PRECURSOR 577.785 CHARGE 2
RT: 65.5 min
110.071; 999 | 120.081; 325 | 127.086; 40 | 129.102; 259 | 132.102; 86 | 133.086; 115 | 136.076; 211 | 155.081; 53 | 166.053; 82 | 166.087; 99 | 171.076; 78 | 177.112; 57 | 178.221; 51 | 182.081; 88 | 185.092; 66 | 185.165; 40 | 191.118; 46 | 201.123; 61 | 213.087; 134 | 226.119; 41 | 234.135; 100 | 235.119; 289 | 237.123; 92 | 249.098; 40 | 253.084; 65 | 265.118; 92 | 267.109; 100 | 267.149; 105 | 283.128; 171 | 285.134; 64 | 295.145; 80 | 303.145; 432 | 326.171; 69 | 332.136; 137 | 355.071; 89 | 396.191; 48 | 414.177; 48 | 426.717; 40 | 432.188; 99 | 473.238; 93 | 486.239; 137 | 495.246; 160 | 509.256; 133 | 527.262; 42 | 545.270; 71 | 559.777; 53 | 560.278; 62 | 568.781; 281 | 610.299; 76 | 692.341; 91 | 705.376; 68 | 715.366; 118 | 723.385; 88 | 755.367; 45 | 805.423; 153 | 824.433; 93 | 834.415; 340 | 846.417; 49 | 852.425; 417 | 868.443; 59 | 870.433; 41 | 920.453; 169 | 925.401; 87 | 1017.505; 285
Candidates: {"HPDIFIEHF": "almost certain, 99%"}
Matched intensity: 69%; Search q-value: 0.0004; Neutral mass: 1153.555 Da; Stretches of unproven order: none
Fragment matches: y(1)+ +F = 166.087 | y(2)+ +H = 303.145 | y(3)+ +E = 432.188 | y(4)+ +I = 545.270 | y(5)+ +F = 692.341 | y(6)+ +I = 805.423 | y(7)+ +D = 920.453 | y(8)+ +P = 1017.505 | y(8)++ = 509.256 | b(2)+ +HP = 235.119 | b(5)+ +DIF = 610.299 | b(6)+ +I = 723.385 | b(7)+ +E = 852.425 | b(7)++ = 426.717 | b(8)++ +H = 495.246 | y(2)-H2O+ = 285.134 | y(3)-H2O+ = 414.177 | y(4)-H2O+ = 527.262 | b(3)-H2O+ = 332.136 | b(6)-H2O+ = 705.376 | b(7)-H2O+ = 834.415 | b(8)-H2O++ = 486.239 | a(7)+ = 824.433 | parent-H2O++ = 568.781 | internal PD-CO = 185.092 | internal PD = 213.087 | internal EH-H2O = 249.098 | internal EH = 267.109 | internal PDI = 326.171 | internal PDIF = 473.238 | internal PDIFIE = 715.366 | immonium H = 110.071 | immonium F = 120.081

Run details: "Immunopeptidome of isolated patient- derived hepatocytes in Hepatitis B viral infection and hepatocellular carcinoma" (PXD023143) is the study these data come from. The specimen is from Homo sapiens. Sample details: extract: HLA-I bound peptides (immunoprecipitation). Digestion enzyme: none used. Fragmentation: HCD; instrument: Orbitrap Fusion Lumos.